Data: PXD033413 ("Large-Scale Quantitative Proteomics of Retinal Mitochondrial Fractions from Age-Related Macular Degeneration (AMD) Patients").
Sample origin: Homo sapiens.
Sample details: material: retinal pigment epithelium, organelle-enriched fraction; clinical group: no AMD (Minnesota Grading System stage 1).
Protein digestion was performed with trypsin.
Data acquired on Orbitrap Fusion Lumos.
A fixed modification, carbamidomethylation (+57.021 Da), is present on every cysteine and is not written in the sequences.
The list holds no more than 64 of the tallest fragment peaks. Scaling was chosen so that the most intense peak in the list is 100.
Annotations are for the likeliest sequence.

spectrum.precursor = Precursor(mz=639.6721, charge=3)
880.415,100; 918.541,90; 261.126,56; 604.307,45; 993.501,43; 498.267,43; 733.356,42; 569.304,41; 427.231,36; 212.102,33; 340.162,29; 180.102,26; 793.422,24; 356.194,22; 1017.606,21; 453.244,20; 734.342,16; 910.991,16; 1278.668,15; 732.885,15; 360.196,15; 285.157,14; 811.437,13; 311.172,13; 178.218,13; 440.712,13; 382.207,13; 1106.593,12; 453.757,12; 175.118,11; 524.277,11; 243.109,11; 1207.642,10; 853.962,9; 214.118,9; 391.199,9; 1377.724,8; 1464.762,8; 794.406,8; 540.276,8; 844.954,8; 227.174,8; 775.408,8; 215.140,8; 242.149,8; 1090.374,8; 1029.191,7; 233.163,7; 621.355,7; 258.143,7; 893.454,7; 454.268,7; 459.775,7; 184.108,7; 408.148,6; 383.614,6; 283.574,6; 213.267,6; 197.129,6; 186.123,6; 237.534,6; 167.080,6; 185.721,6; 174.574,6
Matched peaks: {"y7": 880.415, "y5": 604.307, "y8": 993.501, "y6": 733.356, "y15+++": 569.304, "b2": 212.102, "b3": 340.162, "b8-H2O": 793.422, "NQL internal": 356.194, "b4": 453.244, "y11": 1278.668, "y13++": 732.885, "b8": 811.437, "y7++": 440.712, "y9": 1106.593, "NQ internal": 243.109, "y10": 1207.642, "y12": 1377.724, "y13": 1464.762, "b8-NH3": 794.406, "b5": 540.276, "y15-NH3++": 844.954, "LL internal": 227.174, "TL internal": 215.140, "QL internal": 242.149, "y2-H2O": 258.143, "a2": 184.108, "TL-H2O internal": 197.129}
Best match: PNQLSVATLLFEGDREK 0.99
Calculated monoisotopic mass: 1916.0003 Da | Precursor error: -3.1 ppm | Observed mass: 1915.994 Da | Specificity: one end was not made by the enzyme